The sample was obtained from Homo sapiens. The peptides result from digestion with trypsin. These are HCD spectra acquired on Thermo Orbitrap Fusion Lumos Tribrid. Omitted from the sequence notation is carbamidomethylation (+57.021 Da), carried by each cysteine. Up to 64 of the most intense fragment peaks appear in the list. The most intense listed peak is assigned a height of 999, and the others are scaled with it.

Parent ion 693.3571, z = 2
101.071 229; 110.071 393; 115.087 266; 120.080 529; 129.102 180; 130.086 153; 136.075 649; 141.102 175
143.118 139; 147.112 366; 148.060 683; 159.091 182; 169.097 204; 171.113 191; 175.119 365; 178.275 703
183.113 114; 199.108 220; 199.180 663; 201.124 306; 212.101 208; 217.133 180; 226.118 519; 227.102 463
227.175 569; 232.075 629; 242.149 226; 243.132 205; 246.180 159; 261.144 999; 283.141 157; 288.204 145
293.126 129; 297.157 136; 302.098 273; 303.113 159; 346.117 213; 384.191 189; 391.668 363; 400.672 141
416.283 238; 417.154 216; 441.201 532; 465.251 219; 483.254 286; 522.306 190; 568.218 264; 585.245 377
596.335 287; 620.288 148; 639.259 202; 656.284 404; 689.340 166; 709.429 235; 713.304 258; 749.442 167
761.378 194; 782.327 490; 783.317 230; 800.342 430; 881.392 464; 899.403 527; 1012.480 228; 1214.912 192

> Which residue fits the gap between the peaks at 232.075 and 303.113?
The gap equals 71.038 and corresponds to alanine (A), which has a residue mass of 71.037.

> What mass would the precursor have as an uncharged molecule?
1384.700 Da, where the mass equals 2 times (m/z − 1.00728).

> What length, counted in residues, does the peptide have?
Peptide length = 14 residues.

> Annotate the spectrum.
148.06 -> y1, 232.08 -> b2, 243.13 -> y2-H2O, 261.14 -> y2, 283.14 -> internal ANP, 297.16 -> internal PAAG, 303.11 -> b3, 346.12 -> internal CAN, 384.19 -> internal PAAGS, 417.15 -> b4, 483.25 -> internal PAAGSV, 568.22 -> b6-NH3, 585.25 -> b6, 639.26 -> b7-NH3, 656.28 -> b7, 713.30 -> b8, 782.33 -> b9-H2O, 783.32 -> b9-NH3, 800.34 -> b9, 881.39 -> b10-H2O, 899.40 -> b10, 1012.48 -> b11

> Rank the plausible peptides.
1) ACANPAAGSVILLE | confident

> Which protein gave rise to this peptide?
Phosphoglycerate kinase 1 (PGK1, P00558), residues 107 to 120.

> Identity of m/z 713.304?
The ion b8 accounts for m/z 713.304: the first 8 residues (ACANPAAG), charge 1+.

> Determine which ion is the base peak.
What appears at m/z 261.144 is y2, namely the last 2 residues (LE), charge 1+.

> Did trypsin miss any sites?
There are none.